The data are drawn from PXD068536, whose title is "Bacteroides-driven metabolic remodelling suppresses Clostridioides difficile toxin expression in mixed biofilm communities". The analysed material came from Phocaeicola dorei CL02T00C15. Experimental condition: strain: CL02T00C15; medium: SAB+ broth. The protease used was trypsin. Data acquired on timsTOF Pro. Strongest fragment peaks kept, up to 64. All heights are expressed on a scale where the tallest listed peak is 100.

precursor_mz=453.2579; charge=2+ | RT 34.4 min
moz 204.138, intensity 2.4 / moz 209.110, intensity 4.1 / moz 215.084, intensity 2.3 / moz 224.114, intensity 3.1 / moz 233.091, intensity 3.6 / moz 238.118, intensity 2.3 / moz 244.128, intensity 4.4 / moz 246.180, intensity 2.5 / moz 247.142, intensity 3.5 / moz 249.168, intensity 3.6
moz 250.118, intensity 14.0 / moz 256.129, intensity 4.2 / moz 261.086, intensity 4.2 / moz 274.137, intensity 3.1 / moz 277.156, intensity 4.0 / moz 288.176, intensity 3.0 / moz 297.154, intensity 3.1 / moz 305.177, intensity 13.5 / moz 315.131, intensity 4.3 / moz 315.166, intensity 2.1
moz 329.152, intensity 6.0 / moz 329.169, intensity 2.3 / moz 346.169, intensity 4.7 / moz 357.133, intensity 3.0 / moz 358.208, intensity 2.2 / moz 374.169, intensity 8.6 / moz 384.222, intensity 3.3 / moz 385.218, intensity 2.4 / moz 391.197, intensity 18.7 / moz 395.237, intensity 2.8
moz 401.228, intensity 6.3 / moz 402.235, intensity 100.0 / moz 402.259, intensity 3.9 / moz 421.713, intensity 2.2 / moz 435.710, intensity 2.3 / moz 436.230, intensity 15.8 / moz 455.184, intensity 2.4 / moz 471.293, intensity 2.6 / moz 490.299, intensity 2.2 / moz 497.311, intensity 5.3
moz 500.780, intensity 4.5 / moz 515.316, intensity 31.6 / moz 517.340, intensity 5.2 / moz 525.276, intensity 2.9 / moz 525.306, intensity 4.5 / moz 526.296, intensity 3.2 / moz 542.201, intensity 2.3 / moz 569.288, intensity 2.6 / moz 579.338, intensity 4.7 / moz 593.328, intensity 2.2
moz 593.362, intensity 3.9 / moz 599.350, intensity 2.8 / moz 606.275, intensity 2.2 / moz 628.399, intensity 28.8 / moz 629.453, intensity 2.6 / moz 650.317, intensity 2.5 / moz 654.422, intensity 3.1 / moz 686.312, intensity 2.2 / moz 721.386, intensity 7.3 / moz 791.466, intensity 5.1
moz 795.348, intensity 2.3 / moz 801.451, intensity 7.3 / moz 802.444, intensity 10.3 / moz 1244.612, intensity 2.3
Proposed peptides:
1. NYLIPTGK | 0.99
Mods: none
Elemental formula: C42H68N10O12
Theoretical neutral mass: 904.5018 Da
Error: -0.6 ppm
Share of listed intensity explained: 57%
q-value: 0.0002
Order taken from the database: G7-K8
What each peak is:
moz 204.138, intensity 2.4, label y2 / moz 209.110, intensity 4.1, label n/a / moz 215.084, intensity 2.3, label n/a / moz 224.114, intensity 3.1, label n/a / moz 233.091, intensity 3.6, label n/a / moz 238.118, intensity 2.3, label PTG-18 internal / moz 244.128, intensity 4.4, label n/a / moz 246.180, intensity 2.5, label n/a / moz 247.142, intensity 3.5, label n/a / moz 249.168, intensity 3.6, label n/a
moz 250.118, intensity 14.0, label a2 / moz 256.129, intensity 4.2, label PTG internal / moz 261.086, intensity 4.2, label b2-17 / moz 274.137, intensity 3.1, label n/a / moz 277.156, intensity 4.0, label YL internal / moz 288.176, intensity 3.0, label n/a / moz 297.154, intensity 3.1, label n/a / moz 305.177, intensity 13.5, label y3 / moz 315.131, intensity 4.3, label n/a / moz 315.166, intensity 2.1, label n/a
moz 329.152, intensity 6.0, label n/a / moz 329.169, intensity 2.3, label n/a / moz 346.169, intensity 4.7, label n/a / moz 357.133, intensity 3.0, label n/a / moz 358.208, intensity 2.2, label n/a / moz 374.169, intensity 8.6, label b3-17 / moz 384.222, intensity 3.3, label y4-18 / moz 385.218, intensity 2.4, label n/a / moz 391.197, intensity 18.7, label b3 / moz 395.237, intensity 2.8, label n/a
moz 401.228, intensity 6.3, label n/a / moz 402.235, intensity 100.0, label y4 / moz 402.259, intensity 3.9, label n/a / moz 421.713, intensity 2.2, label n/a / moz 435.710, intensity 2.3, label n/a / moz 436.230, intensity 15.8, label n/a / moz 455.184, intensity 2.4, label n/a / moz 471.293, intensity 2.6, label n/a / moz 490.299, intensity 2.2, label n/a / moz 497.311, intensity 5.3, label y5-18
moz 500.780, intensity 4.5, label n/a / moz 515.316, intensity 31.6, label y5 / moz 517.340, intensity 5.2, label n/a / moz 525.276, intensity 2.9, label n/a / moz 525.306, intensity 4.5, label n/a / moz 526.296, intensity 3.2, label n/a / moz 542.201, intensity 2.3, label n/a / moz 569.288, intensity 2.6, label n/a / moz 579.338, intensity 4.7, label n/a / moz 593.328, intensity 2.2, label n/a
moz 593.362, intensity 3.9, label n/a / moz 599.350, intensity 2.8, label n/a / moz 606.275, intensity 2.2, label n/a / moz 628.399, intensity 28.8, label y6 / moz 629.453, intensity 2.6, label n/a / moz 650.317, intensity 2.5, label n/a / moz 654.422, intensity 3.1, label n/a / moz 686.312, intensity 2.2, label n/a / moz 721.386, intensity 7.3, label n/a / moz 791.466, intensity 5.1, label y7
moz 795.348, intensity 2.3, label n/a / moz 801.451, intensity 7.3, label n/a / moz 802.444, intensity 10.3, label n/a / moz 1244.612, intensity 2.3, label n/a